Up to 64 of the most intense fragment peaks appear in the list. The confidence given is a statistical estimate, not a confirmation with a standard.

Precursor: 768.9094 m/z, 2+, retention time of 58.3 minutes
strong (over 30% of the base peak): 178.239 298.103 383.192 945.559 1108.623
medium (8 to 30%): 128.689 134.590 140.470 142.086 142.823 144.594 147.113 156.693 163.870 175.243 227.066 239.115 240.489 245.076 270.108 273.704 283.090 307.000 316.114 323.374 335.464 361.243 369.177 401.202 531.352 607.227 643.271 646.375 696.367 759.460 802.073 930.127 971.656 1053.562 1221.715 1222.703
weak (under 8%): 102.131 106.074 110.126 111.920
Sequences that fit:
1. EDAIYSVIDGLTLK (very high)
Chemical formula: C69H113N15O24
Explained intensity: 46%
Backbone bonds with an ion: 9 of 13
Source protein: Peptidase (D2S45_08775, A0A425VMX0)
Organism: Prevotella intermedia
Ion assignments:
ion	m/z
y1	147.113
y3	361.243
y5	531.352
y6	646.375
y7	759.460
y9	945.559
y10	1108.623
y11	1221.715
b2	245.076
b3	316.114
b2-H2O	227.066
b3-H2O	298.103

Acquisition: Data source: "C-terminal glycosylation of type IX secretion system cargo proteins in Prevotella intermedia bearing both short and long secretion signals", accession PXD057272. Material from Prevotella intermedia ATCC 25611 = DSM 20706 was analysed. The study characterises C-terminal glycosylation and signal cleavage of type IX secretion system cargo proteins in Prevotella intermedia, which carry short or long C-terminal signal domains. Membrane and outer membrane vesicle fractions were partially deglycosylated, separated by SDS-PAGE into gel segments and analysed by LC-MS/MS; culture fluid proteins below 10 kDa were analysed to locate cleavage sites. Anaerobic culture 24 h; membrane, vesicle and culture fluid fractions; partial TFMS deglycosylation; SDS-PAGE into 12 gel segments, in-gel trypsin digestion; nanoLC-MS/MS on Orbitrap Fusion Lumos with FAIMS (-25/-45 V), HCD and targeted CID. The sample: strain: ATCC 25611; medium: brain-heart infusion and tryptic soy broth with hemin, vitamin K and cysteine; time: 24 h growth. Proteins were digested with trypsin. The spectra come from Orbitrap Fusion Lumos, and fragmentation was by HCD.